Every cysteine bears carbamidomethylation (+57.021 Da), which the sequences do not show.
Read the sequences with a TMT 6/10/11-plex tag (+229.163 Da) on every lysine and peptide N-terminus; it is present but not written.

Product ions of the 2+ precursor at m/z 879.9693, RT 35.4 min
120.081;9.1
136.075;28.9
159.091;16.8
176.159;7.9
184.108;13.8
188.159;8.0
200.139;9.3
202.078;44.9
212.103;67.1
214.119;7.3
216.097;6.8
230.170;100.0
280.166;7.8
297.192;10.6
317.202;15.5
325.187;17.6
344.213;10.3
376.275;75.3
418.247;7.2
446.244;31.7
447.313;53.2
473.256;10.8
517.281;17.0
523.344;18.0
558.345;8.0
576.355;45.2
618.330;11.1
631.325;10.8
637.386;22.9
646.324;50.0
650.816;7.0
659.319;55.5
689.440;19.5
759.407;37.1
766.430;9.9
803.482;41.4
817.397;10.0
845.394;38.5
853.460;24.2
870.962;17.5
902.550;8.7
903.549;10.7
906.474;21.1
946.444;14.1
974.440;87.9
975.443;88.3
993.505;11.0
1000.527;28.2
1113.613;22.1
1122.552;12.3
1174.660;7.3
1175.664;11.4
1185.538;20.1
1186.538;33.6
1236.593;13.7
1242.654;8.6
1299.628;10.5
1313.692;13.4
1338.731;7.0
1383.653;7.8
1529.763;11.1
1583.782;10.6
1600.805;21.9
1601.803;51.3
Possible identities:
- SEAELFSENFK | 99%
Modified residues: only the fixed ones
Formula: C74[13C]8H125N15[15N]2O25
Precursor mass error: -0.1 ppm
Matched intensity: 38%
Observed mass: 1757.924 Da
Specificity: one end was not made by the enzyme
Explained peaks:
ion	m/z
y1	376.275
y2	523.344
y3	637.386
y4	766.430
y5	853.460
y6	1000.527
y7	1113.613
y8	1242.654
y9	1313.692
b1	317.202
b2	446.244
b3	517.281
b4	646.324
b5	759.407
b6	906.474
b7	993.505
b8	1122.552
b9	1236.593
b10	1383.653
a2	418.247
a4	618.330
precursor-H2O++	870.962
F immonium	120.081
whole tag	230.170

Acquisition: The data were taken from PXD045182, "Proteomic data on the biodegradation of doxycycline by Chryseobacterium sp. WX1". This sample is of Chryseobacterium sp. P567 origin. The sample: strain: WX1; material: cells; time: 24 h; medium: doxycycline degradation medium. Enzymatic digestion was performed using trypsin. Note that the data were acquired on Orbitrap Exploris 480 with HCD fragmentation.